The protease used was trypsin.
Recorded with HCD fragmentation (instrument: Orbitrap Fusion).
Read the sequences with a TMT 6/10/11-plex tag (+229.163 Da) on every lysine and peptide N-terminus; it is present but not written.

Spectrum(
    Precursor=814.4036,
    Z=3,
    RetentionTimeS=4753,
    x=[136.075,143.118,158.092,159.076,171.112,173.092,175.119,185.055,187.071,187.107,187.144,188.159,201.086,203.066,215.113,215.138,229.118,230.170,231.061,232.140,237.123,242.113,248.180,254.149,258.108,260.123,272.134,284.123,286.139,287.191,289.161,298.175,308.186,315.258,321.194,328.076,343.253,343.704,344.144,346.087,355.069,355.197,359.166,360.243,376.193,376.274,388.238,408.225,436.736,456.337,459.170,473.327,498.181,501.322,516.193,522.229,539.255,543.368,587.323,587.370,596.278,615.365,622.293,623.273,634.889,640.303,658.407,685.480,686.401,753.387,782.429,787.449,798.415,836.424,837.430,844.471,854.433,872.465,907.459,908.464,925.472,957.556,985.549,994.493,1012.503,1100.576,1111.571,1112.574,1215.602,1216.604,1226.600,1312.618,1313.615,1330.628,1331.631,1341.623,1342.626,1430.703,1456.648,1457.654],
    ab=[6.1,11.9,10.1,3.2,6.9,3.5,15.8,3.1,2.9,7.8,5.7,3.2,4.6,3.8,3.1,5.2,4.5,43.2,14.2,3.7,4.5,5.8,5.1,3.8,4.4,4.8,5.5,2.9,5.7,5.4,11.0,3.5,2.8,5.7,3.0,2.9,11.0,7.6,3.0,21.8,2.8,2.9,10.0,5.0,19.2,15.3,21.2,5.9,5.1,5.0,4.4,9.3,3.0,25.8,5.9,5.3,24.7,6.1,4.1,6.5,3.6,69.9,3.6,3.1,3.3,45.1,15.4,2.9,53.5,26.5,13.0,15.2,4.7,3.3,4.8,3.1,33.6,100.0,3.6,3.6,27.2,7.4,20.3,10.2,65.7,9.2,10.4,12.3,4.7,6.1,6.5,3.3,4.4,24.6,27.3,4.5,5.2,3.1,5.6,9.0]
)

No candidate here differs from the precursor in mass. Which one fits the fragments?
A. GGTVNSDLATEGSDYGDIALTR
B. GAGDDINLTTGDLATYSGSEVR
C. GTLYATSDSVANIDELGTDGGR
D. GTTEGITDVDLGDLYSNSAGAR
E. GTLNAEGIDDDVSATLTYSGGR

E, that is, GTLNAEGIDDDVSATLTYSGGR. b and y ions that find a matching peak: 2 for A, 2 for B, 6 for C, 3 for D and 24 for E.

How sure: confident
Fragment assignments: 136.075 imm. Y, 143.118 int GI-CO, 158.092 y1-NH3+, 159.076 int SA, 171.112 int GI, 173.092 int AT, 175.119 y1+, 187.071 int EG, 187.107 int VS, 187.144 int TL-CO, 201.086 int AE, 203.066 int DD-CO, 215.113 y2-NH3+, 215.138 int TL, 229.118 int ID, 230.170 intact tag, 231.061 int DD, 232.140 y2+, 242.113 int SAT-H2O, 258.108 int AEG, 260.123 int SAT, 272.134 y3-NH3+, 286.139 int GID, 287.191 b1+, 289.161 y3+, 344.144 int IDD, 346.087 int DDD, 359.166 y4-NH3+, 360.243 a2+, 376.193 y4+, 388.238 b2+, 459.170 int IDDD, 473.327 a3+, 501.322 b3+, 522.229 y5-NH3+, 539.255 y5+, 587.370 a4+, 615.365 b4+, 622.293 y6-H2O+, 623.273 y6-NH3+, 640.303 y6+, 658.407 a5+, 686.401 b5+, 753.387 y7+, 798.415 b6-NH3+, 836.424 y8-H2O+, 844.471 a7+, 854.433 y8+, 872.465 b7+, 907.459 y9-H2O+, 908.464 y9-H2O+ isotope, 925.472 y9+, 957.556 a8+, 985.549 b8+, 994.493 y10-H2O+, 1012.503 y10+, 1100.576 b9+, 1111.571 y11+, 1112.574 y11+ isotope, 1215.602 b10+, 1216.604 b10+ isotope, 1226.600 y12+, 1312.618 b11-H2O+, 1313.615 b11-H2O+ isotope, 1330.628 b11+, 1331.631 b11+ isotope, 1341.623 y13+, 1342.626 y13+ isotope, 1456.648 y14+, 1457.654 y14+ isotope